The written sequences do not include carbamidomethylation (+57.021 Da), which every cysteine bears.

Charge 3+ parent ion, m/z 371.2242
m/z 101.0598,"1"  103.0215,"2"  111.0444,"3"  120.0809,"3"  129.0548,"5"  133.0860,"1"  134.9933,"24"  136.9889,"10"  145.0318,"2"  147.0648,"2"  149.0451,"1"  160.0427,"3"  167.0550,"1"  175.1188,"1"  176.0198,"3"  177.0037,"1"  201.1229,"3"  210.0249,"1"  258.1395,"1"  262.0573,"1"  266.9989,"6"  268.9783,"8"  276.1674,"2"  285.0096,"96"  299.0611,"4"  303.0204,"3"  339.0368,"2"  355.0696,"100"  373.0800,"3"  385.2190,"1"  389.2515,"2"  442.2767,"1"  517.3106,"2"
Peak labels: y1 +R = 175.1188 | y2 +T = 276.1674 | y3 +I = 389.2515 | y5 +GA = 517.3106 | y8++ +RPL = 442.2767 | b3 +DIR = 385.2190 | a2 = 201.1229
Call: DIRPLGAITR (90%)
Chemical formula: C48H86N16O14; Calculated monoisotopic mass: 1110.6509 Da; Mass error: -0.2 ppm; Matched intensity: 5%; Measured neutral mass: 1110.651 Da; Residues the ladder does not order: D1-I2, P4-L5, G6-A7

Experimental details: Enzyme: trypsin. The spectra were recorded on Orbitrap Fusion. Where isotope peaks gave a fragment's charge, it was converted to its singly charged m/z.